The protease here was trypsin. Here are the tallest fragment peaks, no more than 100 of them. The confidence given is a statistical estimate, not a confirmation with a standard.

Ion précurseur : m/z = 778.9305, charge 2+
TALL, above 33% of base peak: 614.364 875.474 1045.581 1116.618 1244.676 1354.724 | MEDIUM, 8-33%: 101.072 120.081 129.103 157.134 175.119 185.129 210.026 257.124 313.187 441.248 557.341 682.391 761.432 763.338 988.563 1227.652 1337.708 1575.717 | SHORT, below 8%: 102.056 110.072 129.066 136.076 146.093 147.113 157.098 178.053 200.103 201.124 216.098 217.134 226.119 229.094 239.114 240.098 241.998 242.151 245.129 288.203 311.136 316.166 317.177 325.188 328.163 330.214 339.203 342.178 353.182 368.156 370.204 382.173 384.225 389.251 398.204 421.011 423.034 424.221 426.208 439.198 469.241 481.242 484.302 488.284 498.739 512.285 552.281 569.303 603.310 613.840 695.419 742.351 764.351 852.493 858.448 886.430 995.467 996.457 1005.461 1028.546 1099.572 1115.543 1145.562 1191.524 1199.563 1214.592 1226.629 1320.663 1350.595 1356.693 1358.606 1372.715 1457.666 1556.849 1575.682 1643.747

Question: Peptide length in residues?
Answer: The peptide has 15 residues.

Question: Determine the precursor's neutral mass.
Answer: 1555.846 Da, from (m/z − 1.00728) × 2.

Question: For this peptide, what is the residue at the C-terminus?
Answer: Residue: arginine (R).

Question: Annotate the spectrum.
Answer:
- y10, 1045.581
- y11, 1116.618
- y8, 875.474
- y12, 1244.676
- y13-H2O, 1354.724
- y6, 614.364
- y7, 761.432
- imm. Q, 101.072
- y9, 988.563
- imm. F, 120.081
- a2, 157.134
- b3, 313.187
- b2, 185.129
- int. QQ, 257.124
- y5, 557.341
- y1, 175.119
- b7, 682.391
- y12-NH3, 1227.652
- b4, 441.248
- y2, 288.203
- b5, 512.285
- precursor, 1556.849
- y3, 389.251
- int. LQ, 242.151
- b4-NH3, 424.221
- y8-NH3, 858.448
- int. GPA, 226.119
- int. QQA, 328.163
- int. QA, 200.103
- int. AG, 129.066
- y12-H2O²⁺, 613.840
- y10-NH3, 1028.546
- b6, 569.303
- b6-NH3, 552.281

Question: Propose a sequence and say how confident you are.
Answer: ALQQAGLNFGPATLR
Probability correct: 0.99